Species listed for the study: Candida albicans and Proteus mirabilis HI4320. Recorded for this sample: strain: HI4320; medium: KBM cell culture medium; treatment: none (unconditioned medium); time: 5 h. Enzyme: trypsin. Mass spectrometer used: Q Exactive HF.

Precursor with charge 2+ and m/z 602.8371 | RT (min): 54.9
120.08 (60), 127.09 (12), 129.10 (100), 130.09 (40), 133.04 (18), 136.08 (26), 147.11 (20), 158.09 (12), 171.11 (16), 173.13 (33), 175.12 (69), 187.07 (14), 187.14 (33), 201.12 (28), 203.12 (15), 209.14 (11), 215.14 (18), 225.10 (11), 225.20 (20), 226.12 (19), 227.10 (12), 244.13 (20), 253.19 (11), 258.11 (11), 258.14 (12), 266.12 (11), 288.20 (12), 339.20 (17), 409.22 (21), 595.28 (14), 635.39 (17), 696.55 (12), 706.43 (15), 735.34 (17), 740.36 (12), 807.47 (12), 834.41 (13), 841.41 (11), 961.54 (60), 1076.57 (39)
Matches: {"KDGPTALIFSR": "almost certain"}
Modifications: none
Calculated monoisotopic mass: 1203.6612 Da
Precursor mass error: -1.3 ppm
Explained intensity: 39%
Bonds covered: 7 of 10
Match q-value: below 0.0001
Source protein: Transketolase (tktA, B4EUH6)
Organism: Proteus mirabilis
Order not fixed by the main ion series: G3-P4, F9-S10
Fragment annotation:
| m/z | ion |
|---|---|
| 175.12 | y1 |
| 409.22 | y3 |
| 635.39 | y5 |
| 706.43 | y6 |
| 807.47 | y7 |
| 961.54 | y9 |
| 1076.57 | y10 |
| 244.13 | b2 |
| 158.09 | y1-NH3 |
| 226.12 | b2-H2O |
| 227.10 | b2-NH3 |
| 120.08 | imm(F) |